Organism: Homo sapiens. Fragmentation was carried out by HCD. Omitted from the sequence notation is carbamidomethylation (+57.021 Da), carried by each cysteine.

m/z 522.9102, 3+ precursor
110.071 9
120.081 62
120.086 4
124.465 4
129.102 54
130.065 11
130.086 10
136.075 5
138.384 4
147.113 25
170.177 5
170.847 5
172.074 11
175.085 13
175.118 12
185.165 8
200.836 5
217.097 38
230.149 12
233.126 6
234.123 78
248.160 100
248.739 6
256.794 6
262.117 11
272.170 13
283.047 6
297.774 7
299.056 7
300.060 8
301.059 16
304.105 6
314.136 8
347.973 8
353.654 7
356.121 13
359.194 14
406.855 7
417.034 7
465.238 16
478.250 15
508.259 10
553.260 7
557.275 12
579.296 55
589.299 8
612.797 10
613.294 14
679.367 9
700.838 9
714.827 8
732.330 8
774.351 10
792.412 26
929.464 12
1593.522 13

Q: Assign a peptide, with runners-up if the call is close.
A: NFQTM(ox)HNVTTETK (prob. 0.99)

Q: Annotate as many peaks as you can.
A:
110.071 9 imm. H
120.081 62 imm. F
120.086 4 unassigned
124.465 4 unassigned
129.102 54 y1-H2O
130.065 11 unassigned
130.086 10 y1-NH3
136.075 5 unassigned
138.384 4 unassigned
147.113 25 y1
170.177 5 unassigned
170.847 5 unassigned
172.074 11 unassigned
175.085 13 unassigned
175.118 12 unassigned
185.165 8 unassigned
200.836 5 unassigned
217.097 38 unassigned
230.149 12 y2-H2O
233.126 6 unassigned
234.123 78 a2
248.160 100 y2
248.739 6 unassigned
256.794 6 unassigned
262.117 11 b2
272.170 13 unassigned
283.047 6 unassigned
297.774 7 unassigned
299.056 7 unassigned
300.060 8 unassigned
301.059 16 unassigned
304.105 6 unassigned
314.136 8 unassigned
347.973 8 unassigned
353.654 7 unassigned
356.121 13 unassigned
359.194 14 y3-H2O
406.855 7 unassigned
417.034 7 unassigned
465.238 16 y8++
478.250 15 y4
508.259 10 unassigned
553.260 7 unassigned
557.275 12 unassigned
579.296 55 y5
589.299 8 unassigned
612.797 10 unassigned
613.294 14 unassigned
679.367 9 unassigned
700.838 9 unassigned
714.827 8 unassigned
732.330 8 unassigned
774.351 10 unassigned
792.412 26 y7
929.464 12 y8
1593.522 13 unassigned

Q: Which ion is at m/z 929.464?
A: m/z 929.464: y8, the last 8 residues (HNVTTETK), charge 1+.

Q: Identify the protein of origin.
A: Lactosylceramide alpha-2,3-sialyltransferase (ST3GAL5, Q9UNP4), residues 384 to 396.

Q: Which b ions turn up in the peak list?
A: b2.